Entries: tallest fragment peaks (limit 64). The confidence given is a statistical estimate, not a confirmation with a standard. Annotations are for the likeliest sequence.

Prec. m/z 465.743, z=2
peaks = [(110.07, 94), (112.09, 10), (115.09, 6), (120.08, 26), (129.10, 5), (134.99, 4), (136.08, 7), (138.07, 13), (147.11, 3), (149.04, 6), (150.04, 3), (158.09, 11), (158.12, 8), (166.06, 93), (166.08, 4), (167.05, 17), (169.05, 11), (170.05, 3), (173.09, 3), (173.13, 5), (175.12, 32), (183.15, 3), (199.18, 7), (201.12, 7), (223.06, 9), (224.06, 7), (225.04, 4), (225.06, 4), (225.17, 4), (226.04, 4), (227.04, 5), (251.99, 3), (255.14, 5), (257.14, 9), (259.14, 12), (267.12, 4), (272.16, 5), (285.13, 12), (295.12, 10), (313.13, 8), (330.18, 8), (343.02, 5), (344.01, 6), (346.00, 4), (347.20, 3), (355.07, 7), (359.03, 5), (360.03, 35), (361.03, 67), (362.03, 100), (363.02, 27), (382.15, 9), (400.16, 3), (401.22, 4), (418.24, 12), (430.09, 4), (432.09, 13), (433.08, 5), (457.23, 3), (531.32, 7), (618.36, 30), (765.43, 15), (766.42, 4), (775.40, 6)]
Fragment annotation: y1+ at 175.12; y3+ at 347.20; y4+ at 418.24; y5+ at 531.32; y6+ at 618.36; y7+ at 765.43; b1+ at 166.06; b2+ at 313.13; b3+ at 400.16; y1-NH3+ at 158.09; y2-NH3+ at 259.14; y3-NH3+ at 330.18; y4-NH3+ at 401.22; b2-H2O+ at 295.12; b3-H2O+ at 382.15; a1+ at 138.07; a2+ at 285.13; parent-NH3++ at 457.23; int(AT) at 173.09; int(SL-CO) at 173.13; int(SL) at 201.12; int(SLA) at 272.16; imm. H at 110.07; imm. R-NH3 at 112.09; imm. F at 120.08
Candidates, best first:
1) (+27.99)-HFSLAATR (high)
Mods: formylation on the N-terminus | Calculated mass: 929.4719 Da | Intensity explained: 50% | Bonds covered: 6 of 7 | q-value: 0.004 | Taxon: Mus musculus | Observed mass: 929.471 Da | Residues whose order the peaks leave open: A6-T7

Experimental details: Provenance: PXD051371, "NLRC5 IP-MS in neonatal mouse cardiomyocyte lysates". Origin (species): Mus musculus. The enzyme used for digestion was trypsin. Fragment spectra were generated by HCD and measured on Q Exactive HF.